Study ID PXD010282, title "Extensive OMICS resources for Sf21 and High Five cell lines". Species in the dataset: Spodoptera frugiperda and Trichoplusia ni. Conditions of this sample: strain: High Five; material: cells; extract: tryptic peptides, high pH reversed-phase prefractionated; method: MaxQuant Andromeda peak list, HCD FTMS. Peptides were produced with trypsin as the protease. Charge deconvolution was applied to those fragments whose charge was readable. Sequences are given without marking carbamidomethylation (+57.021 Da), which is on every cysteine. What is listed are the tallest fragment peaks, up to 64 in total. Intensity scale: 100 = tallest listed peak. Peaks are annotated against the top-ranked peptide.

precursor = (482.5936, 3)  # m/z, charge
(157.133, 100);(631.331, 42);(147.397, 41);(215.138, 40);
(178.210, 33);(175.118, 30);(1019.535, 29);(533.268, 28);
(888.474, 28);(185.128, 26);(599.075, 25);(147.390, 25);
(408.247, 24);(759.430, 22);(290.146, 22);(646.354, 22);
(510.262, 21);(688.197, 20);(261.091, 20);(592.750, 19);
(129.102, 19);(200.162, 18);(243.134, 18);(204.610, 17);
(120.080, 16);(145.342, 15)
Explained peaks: 157.13: a2, 175.12: y1, 185.13: b2, 215.14: internal-LE-CO, 243.13: internal-LE, 261.09: internal-ME, 290.15: y2, 510.26: y8 2+, 533.27: y4, 631.33: y10 2+, 646.35: y5, 759.43: y6, 888.47: y7, 1019.54: y8
Best candidate: ALELMELLKDDR, 99%
Mods: none | Cleavages seen: 8 of 11 | Measured neutral mass: 1444.759 Da | Residues the ladder does not order: A1-L2, E3-L4, K9-D10